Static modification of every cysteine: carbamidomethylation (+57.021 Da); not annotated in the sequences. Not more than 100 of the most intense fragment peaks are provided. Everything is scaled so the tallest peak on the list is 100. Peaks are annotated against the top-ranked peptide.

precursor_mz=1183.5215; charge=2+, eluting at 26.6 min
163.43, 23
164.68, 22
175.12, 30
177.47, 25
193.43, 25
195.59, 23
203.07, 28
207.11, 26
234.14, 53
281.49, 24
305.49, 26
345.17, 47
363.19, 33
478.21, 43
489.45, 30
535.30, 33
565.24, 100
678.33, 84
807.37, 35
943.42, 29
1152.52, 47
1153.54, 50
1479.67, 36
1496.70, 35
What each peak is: 234.14 = y2 +SK, 363.19 = y3 +E, 478.21 = y4 +D, 565.24 = y5 +S, 678.33 = y6 +L, 807.37 = y7 +E, 943.42 = b8, 345.17 = y3-H2O, 207.11 = a2, 203.07 = int SD
Match: AYSLENQHQNNM(+15.99)IELSDESK
ID confidence: 90%
Also possible: none
Calculated mass: 2365.0492 Da
Explained intensity: 53%
Cleavages seen: 7 of 19
Protein match: ABC transporter related (Fjoh_2200, A5FHT7)
Position in protein: 225-244

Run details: The sample was sourced from Flavobacterium johnsoniae UW101. Sample details: strain: UW101; material: soluble fraction; extract: SDS-PAGE gel bands, trypsin digest. Protein digestion was performed with trypsin. The peptides were measured on Orbitrap Fusion Lumos.